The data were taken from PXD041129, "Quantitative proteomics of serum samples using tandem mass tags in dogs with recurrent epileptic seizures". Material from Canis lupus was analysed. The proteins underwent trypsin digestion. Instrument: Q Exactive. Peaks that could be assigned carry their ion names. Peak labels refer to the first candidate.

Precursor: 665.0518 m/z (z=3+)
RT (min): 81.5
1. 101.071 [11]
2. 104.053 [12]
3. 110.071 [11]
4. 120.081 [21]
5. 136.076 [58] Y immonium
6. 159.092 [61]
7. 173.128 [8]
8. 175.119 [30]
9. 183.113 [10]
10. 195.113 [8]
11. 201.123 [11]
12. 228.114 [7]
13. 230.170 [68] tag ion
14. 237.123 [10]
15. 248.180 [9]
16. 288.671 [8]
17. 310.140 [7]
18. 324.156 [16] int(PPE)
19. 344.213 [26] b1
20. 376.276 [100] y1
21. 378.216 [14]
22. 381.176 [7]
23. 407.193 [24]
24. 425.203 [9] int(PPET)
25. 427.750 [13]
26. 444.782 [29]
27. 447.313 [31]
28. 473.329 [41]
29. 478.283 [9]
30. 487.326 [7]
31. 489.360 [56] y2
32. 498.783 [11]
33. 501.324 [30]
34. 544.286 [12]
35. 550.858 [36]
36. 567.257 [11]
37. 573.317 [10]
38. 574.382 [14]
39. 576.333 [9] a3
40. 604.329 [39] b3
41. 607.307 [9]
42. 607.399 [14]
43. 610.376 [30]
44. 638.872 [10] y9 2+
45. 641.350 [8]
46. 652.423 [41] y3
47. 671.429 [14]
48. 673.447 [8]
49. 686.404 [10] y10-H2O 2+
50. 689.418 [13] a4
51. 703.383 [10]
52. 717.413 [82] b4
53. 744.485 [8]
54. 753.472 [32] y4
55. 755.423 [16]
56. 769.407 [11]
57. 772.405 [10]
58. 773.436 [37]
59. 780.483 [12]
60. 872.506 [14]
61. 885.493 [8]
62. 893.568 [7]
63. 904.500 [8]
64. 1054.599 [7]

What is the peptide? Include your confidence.
1) [TMT6plex]-NPYLPPETVTYLK[TMT6plex] [high]
Probable co-eluting peptide: [TMT6plex]-GQGTLSVVTM[Oxidation]YYAK[TMT6plex] [z=3] - y2 447.313, b4 573.317, y3 610.376, b6 773.436, b7 872.506